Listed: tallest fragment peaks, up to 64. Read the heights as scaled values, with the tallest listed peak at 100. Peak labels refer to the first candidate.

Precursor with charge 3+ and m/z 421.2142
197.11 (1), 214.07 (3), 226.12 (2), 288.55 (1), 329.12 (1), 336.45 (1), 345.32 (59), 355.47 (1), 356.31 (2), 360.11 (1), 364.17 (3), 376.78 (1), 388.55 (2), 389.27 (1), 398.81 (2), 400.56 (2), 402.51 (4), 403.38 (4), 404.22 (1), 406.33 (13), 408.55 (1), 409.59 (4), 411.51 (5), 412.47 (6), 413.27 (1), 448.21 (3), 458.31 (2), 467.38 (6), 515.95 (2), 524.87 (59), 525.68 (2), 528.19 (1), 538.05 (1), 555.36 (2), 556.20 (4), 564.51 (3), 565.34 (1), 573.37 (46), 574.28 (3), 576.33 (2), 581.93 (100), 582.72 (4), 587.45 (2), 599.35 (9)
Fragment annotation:
448.21,y4+
345.32,y6++
467.38,y8++
524.87,y9++
581.93,y10++
214.07,b2+
573.37,b5+
574.28,b5+ isotope
Likeliest peptide: VNDEDIKETAK
Match probability: 99%
Not ruled out: nothing close
Modified residues: none; Formula: C52H88N14O22; Precursor error: +0.8 ppm; Explained intensity: 74%; Bonds covered: 5 of 10; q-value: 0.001; Measured neutral mass: 1260.621 Da; Order taken from the database: E4-D5, I6-K7, E8-K11

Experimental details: The digest was prepared with trypsin. Acquisition: CID on LTQ Orbitrap Velos. Expect fragment mass errors of up to 0.5 m/z.